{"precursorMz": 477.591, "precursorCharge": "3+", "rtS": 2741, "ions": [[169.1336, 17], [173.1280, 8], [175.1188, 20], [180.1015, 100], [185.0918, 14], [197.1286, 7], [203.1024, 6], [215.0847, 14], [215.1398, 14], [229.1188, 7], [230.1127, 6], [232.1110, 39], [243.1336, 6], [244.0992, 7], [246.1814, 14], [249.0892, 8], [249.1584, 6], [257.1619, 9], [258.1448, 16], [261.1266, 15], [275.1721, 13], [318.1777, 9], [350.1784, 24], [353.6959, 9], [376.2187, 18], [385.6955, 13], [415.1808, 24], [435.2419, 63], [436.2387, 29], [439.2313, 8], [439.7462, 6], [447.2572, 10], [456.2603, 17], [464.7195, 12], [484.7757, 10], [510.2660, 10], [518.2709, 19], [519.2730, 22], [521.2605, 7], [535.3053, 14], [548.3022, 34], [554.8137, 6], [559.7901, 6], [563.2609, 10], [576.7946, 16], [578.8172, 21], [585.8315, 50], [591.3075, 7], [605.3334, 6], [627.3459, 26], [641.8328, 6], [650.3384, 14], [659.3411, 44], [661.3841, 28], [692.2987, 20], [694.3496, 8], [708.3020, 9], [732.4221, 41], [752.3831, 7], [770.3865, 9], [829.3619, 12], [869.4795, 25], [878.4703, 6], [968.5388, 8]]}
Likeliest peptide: LM[+15.9949]TTVHAITATQK
Confidence: near certain
Not ruled out: n/a
Chemical formula: C61H107N17O20S | Matched intensity: 64% | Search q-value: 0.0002 | Cleavage: one end was not made by the enzyme | Order not shown by the fragments: Q12-K13
Annotated peaks:
- 275.1721: y2
- 376.2187: y3
- 447.2572: y4
- 548.3022: y5
- 661.3841: y6
- 732.4221: y7
- 869.4795: y8
- 435.2419: y8 2+
- 968.5388: y9
- 484.7757: y9 2+
- 535.3053: y10 2+
- 585.8315: y11 2+
- 659.3411: y12 2+
- 261.1266: b2
- 350.1784: b6 2+
- 770.3865: b7
- 385.6955: b7 2+
- 257.1619: y2-H2O
- 258.1448: y2-NH3
- 180.1015: y3-NH3 2+
- 627.3459: y12-CH4SO 2+
- 650.3384: y12-H2O 2+
- 197.1286: b2-CH4SO
- 752.3831: b7-H2O
- 519.2730: b10-H2O 2+
- 456.2603: prec-CH4SO 3+
- 185.0918: int. TT-H2O
- 203.1024: int. TT
- 215.1398: int. IT
- 230.1127: int. TQ
- 249.0892: int. M[+15.9949]T
- 439.2313: int. TTVH

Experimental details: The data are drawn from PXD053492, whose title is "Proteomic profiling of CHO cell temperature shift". The sample material stems from Cricetulus griseus. Experimental condition: strain: CHO-K1 (monoclonal antibody producing); material: cells; medium: SFM-II; treatment: temperature shift to 31 °C. Digestion: trypsin. Mass spectrometer Orbitrap Eclipse, fragmentation HCD.